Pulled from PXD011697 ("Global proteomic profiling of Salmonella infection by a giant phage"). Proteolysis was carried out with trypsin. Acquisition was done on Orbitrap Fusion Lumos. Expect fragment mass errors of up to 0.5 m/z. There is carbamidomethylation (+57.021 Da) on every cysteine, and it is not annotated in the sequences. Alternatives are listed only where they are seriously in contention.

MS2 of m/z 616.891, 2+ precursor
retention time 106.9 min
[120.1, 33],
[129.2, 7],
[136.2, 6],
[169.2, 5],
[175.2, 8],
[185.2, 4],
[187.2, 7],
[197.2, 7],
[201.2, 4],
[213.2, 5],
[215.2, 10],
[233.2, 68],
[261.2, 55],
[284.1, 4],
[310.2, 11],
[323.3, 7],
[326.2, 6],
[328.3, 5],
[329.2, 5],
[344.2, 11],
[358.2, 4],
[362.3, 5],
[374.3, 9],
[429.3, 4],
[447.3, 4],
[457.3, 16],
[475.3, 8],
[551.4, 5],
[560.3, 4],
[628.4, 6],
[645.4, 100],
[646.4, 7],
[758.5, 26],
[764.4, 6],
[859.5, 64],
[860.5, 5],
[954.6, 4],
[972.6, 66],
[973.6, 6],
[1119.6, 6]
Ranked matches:
  LFLTLPLFIR: confident
Modifications: none | Monoisotopic mass: 1231.7693 Da | Explained intensity: 81% | Cleavages seen: 6 of 9 | Measured neutral mass: 1231.767 Da | Residues whose order the peaks leave open: P6-I9
Peaks accounted for: y1 = 175.2, y5 = 645.4, y5(2+) = 323.3, y6 = 758.5, y7 = 859.5, y8 = 972.6, y9 = 1119.6, b2 = 261.2, b3 = 374.3, b4 = 475.3, y5-NH3 = 628.4, y8-H2O = 954.6, y9-H2O(2+) = 551.4, b4-H2O = 457.3, a2 = 233.2, a4 = 447.3, immonium F = 120.1, y5 M+1 = 646.4, y7 M+1 = 860.5, y8 M+1 = 973.6